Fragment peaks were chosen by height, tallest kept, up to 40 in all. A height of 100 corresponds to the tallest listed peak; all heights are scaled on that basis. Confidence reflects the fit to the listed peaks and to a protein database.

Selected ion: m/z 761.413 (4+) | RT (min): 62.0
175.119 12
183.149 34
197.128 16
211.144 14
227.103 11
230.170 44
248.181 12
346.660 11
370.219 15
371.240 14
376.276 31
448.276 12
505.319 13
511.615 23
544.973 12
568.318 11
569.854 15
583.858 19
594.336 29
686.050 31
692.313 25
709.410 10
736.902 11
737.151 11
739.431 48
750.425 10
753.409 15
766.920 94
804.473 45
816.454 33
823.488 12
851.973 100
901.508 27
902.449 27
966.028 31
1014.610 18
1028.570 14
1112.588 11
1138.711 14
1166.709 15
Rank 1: [+229.1629]-K[+229.1629]RDSETIEDVAVEPLPLPGS[+79.9663]PVR
P(correct): 0.90
Modifications: a TMT 6/10/11-plex tag on the N-terminus, a TMT 6/10/11-plex tag on K1 and phosphorylation on S20
Formula: C125[13C]8H223N32[15N]2O44P
Bonds covered: 10 of 22
Protein match: 40S small subunit processome assembly factor 1 (Fsaf1, Q8CIL4)
Observed mass: 3041.623 Da
Peak labels:
175.119 12 y1
183.149 34 internal PL-CO
197.128 16 internal PV
211.144 14 internal PL
227.103 11 internal EP
230.170 44 whole tag
248.181 12 unknown
346.660 11 y6++
370.219 15 unknown
371.240 14 y3
376.276 31 unknown
448.276 12 unknown
505.319 13 unknown
511.615 23 b9+++
544.973 12 unknown
568.318 11 b11+++
569.854 15 unknown
583.858 19 unknown
594.336 29 y6-H3PO4
686.050 31 unknown
692.313 25 y6
709.410 10 b8++
736.902 11 unknown
737.151 11 unknown
739.431 48 unknown
750.425 10 unknown
753.409 15 unknown
766.920 94 b9++
804.473 45 y8-H3PO4
816.454 33 b10++
823.488 12 unknown
851.973 100 b11++
901.508 27 b12++
902.449 27 y8
966.028 31 b13++
1014.610 18 y10-H3PO4
1028.570 14 unknown
1112.588 11 y10
1138.711 14 unknown
1166.709 15 unknown

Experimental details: Taxon: Mus musculus. Sample conditions: strain: C57BL/6J; material: quadriceps muscle; extract: TiO2 phosphopeptide enrichment (acetyl-lysine flow-through); sex: male; mixed groups: young, aged, aged + Corylin, pooled reference. Proteins were cut into peptides with trypsin. Data were collected on Orbitrap Fusion Lumos.